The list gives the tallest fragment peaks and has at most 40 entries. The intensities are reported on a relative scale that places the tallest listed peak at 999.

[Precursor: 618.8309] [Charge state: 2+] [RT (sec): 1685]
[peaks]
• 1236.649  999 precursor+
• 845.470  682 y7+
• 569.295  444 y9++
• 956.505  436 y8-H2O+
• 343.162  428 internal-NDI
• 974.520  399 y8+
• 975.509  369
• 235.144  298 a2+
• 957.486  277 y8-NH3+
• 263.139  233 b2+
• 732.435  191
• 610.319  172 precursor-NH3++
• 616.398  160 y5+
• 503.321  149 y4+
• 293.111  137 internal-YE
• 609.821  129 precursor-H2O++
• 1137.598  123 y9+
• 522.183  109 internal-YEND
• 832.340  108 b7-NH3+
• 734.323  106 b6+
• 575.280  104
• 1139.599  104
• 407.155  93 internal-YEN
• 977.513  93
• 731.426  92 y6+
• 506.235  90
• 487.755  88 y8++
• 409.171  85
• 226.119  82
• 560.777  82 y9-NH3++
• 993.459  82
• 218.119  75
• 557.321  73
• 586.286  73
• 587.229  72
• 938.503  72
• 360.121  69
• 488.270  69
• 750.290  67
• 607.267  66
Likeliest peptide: VYENDIDKLK - firm
Modified residues: none
Precursor mass error: +6.0 ppm
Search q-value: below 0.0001
Protein match: Membrane fusion protein, cobalt-zinc-cadmium efflux system (SAMN05444388_1254, A0A1M6Y228)
Stretches of unproven order: D7-K10

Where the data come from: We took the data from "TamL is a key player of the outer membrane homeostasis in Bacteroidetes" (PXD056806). The biological material was derived from Flavobacterium johnsoniae. Conditions of this sample: medium: CYE medium. Digestion of the proteins employed trypsin. Spectra were acquired on timsTOF Pro.